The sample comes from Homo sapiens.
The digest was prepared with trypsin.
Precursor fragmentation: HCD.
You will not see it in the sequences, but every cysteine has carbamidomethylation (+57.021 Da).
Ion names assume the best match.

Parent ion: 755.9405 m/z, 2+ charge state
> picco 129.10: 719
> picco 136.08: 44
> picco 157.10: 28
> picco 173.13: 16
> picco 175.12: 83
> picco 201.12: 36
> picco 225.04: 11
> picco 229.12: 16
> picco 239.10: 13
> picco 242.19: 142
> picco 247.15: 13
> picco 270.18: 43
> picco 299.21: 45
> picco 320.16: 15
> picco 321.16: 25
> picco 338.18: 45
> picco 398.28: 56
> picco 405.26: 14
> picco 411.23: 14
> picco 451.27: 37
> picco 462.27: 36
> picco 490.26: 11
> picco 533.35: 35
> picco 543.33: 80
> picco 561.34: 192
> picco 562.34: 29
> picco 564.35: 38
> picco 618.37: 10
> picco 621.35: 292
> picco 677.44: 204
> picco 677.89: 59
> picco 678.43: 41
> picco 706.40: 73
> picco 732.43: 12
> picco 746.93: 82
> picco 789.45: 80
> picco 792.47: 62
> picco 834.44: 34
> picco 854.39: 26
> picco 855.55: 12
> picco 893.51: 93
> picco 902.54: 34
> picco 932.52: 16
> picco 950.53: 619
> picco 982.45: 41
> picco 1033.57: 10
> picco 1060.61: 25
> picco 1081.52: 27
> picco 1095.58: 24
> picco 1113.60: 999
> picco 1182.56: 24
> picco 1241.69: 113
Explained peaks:
175.12 → y1
338.18 → y2
451.27 → y3
564.35 → y4
677.44 → y5
792.47 → y6
893.51 → y7
950.53 → y8
1113.60 → y9
1241.69 → y10
621.35 → y10^2+
677.89 → y11^2+
706.40 → y12^2+
157.10 → b2
270.18 → b3
398.28 → b4
561.34 → b5
618.37 → b6
834.44 → b8
1060.61 → b10
321.16 → y2-NH3
932.52 → y8-H2O
1095.58 → y9-H2O
543.33 → b5-H2O
129.10 → a2
242.19 → a3
533.35 → a5
746.93 → parent-H2O^2+
201.12 → internal DL-CO
229.12 → internal DL
299.21 → internal GLK
462.27 → internal GLKY
136.08 → immonium Y
Sequence: VGLKYGTDLLLYR [near certain, 99%]
PTMs: none
Calculated monoisotopic mass: 1509.8555 Da
Mass error: +7.2 ppm
Explained intensity: 91%
Bond coverage: 12 of 12
Source protein: tRNA-splicing endonuclease subunit Sen2 (TSEN2, Q8NCE0)
Stretches of unproven order: none